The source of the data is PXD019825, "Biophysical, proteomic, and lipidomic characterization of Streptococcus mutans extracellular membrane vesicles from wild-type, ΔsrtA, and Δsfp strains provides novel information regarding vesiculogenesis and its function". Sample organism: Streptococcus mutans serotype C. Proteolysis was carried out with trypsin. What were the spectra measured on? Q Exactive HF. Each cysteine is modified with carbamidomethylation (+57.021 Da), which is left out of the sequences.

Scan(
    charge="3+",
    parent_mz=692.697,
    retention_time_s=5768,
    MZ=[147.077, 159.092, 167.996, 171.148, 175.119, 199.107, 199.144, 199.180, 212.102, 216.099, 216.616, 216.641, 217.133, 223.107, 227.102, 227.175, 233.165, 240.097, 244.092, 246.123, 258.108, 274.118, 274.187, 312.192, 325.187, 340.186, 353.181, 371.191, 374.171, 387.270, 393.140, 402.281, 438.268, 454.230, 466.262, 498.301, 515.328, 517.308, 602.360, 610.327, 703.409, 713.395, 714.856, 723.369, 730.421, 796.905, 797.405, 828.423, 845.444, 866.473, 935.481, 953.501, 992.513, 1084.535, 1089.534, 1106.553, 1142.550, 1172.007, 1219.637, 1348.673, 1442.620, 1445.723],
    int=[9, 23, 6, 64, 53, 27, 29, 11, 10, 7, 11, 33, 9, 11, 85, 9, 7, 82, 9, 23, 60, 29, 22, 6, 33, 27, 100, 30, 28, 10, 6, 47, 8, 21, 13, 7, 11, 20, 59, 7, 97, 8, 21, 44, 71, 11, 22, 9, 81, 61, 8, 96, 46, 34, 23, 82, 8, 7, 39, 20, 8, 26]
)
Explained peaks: 175.12 [y1] | 199.11 [PE-CO internal] | 199.18 [LI-CO internal] | 227.10 [PE internal] | 227.18 [LI internal] | 240.10 [b2-H2O] | 258.11 [b2] | 274.19 [y2] | 340.19 [PEI internal] | 353.18 [b3-H2O] | 371.19 [b3] | 374.17 [FPE internal] | 402.28 [y3] | 454.23 [PEIN internal] | 466.26 [b4-H2O] | 517.31 [y4] | 610.33 [y10++] | 713.40 [y6-NH3] | 714.86 [y12-NH3++] | 723.37 [y12++] | 730.42 [y6] | 796.91 [y13++] | 828.42 [y7-NH3] | 845.44 [y7] | 953.50 [b8-NH3] | 992.51 [y8] | 1089.53 [y9-NH3] | 1106.55 [y9] | 1219.64 [y10] | 1348.67 [y11] | 1445.72 [y12]
Putative IDs:
1. EQLIFPEINFDNVDKVR (0.99)
Modifications: none
Molecular formula: C94H146N24O29
Calculated mass: 2075.0688 Da
Bond coverage: 14 of 16
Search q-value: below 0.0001
Protein: Large ribosomal subunit protein uL5 (rplE, Q8DS25)
Protein positions: 135-151
Measured neutral mass: 2075.069 Da
Order not fixed by the main ion series: E1-Q2, N12-V13
Likely interfering peptide: VVSWYDNEMSYTSQLVR (3+, m/z 693.00): 199.14 [b2] | 387.27 [y3] | 515.33 [y4] | 602.36 [y5] | 703.41 [y6] | 866.47 [y7] | 1084.54 [y9]